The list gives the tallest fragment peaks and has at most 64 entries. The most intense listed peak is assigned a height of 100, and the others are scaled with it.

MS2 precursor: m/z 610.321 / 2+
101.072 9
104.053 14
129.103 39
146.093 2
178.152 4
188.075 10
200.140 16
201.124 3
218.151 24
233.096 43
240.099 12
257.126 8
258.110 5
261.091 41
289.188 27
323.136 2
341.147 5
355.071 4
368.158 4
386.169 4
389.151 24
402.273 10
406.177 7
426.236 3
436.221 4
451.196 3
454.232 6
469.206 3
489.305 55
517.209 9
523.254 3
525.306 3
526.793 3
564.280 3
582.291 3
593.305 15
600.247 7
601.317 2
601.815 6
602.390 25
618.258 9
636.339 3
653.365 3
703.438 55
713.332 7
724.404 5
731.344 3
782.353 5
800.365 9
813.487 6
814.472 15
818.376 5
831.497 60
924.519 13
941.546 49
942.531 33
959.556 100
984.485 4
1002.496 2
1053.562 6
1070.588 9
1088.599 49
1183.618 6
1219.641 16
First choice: MEQQTISIAKA
Confidence: 0.65
Close rivals: MEQQTLSIAKA (0.35)
Annotated peaks, assuming the first:
mz,ion
218.151,y2
289.188,y3
402.273,y4
489.305,y5
602.390,y6
703.438,y7
831.497,y8
959.556,y9
1088.599,y10
261.091,b2
389.151,b3
517.209,b4
618.258,b5
731.344,b6
818.376,b7
1002.496,b9
200.140,y2-H2O
201.124,y2-NH3
813.487,y8-H2O
814.472,y8-NH3
941.546,y9-H2O
942.531,y9-NH3
1070.588,y10-H2O
600.247,b5-H2O
713.332,b6-H2O
800.365,b7-H2O
984.485,b9-H2O
233.096,a2
601.317,parent-H2O++
601.815,parent-NH3++
1219.641,parent
240.099,internal EQ-H2O
257.126,internal QQ
258.110,internal EQ
368.158,internal EQQ-H2O
386.169,internal EQQ
101.072,immonium Q
104.053,immonium M

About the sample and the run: Origin (species): Homo sapiens. Sample conditions: strain: HCT116; material: colon cancer cells. Protease digestion: not performed. MS used: Orbitrap Fusion Lumos.